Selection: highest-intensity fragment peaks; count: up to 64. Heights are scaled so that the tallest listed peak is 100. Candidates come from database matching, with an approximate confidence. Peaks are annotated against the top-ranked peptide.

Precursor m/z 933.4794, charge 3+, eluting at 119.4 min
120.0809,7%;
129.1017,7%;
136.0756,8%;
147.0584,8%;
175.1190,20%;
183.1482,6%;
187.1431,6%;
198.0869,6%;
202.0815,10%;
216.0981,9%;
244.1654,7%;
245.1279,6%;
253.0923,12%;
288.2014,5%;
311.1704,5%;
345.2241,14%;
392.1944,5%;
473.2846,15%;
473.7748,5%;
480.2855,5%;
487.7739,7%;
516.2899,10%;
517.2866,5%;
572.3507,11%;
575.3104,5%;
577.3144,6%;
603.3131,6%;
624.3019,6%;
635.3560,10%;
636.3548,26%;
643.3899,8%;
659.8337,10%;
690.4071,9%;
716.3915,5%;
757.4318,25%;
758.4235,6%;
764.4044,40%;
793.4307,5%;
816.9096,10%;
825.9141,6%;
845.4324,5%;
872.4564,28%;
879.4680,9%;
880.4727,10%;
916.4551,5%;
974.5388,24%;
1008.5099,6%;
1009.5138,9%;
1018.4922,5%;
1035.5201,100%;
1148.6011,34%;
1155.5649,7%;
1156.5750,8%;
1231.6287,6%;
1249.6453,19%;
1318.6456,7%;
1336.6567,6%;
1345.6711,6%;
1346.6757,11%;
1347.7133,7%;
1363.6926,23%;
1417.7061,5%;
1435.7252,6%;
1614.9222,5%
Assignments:
imm Y: 136.0756
y1: 175.1190
int(NT-H2O): 198.0869
int(NT): 216.0981
y2: 288.2014
y3: 345.2241
y4: 473.2846
b9 2+: 487.7739
y5: 572.3507
y6: 643.3899
b12-H2O 2+: 659.8337
y7: 757.4318
b7: 764.4044
b15-H2O 2+: 816.9096
b15 2+: 825.9141
y8: 872.4564
b9: 974.5388
y18-NH3 2+: 1009.5138
y9-NH3: 1018.4922
y9: 1035.5201
b11-H2O: 1231.6287
b11: 1249.6453
b12-H2O: 1318.6456
b12: 1336.6567
y12-H2O: 1345.6711
y12-NH3: 1346.6757
y12: 1363.6926
b13: 1435.7252
Possible sequences:
- VTGLHQQPLC[Propionamide]TSVNTIYDNAVQGLR 0.60

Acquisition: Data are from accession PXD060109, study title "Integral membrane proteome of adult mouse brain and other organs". The origin of the sample is Mus musculus. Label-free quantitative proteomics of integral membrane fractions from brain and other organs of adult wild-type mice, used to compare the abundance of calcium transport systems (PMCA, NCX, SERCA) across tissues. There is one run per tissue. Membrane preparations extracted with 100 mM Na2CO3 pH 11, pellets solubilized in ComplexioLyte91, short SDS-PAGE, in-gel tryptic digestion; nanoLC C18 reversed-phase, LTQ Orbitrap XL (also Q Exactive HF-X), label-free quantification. Cleavage enzyme: trypsin.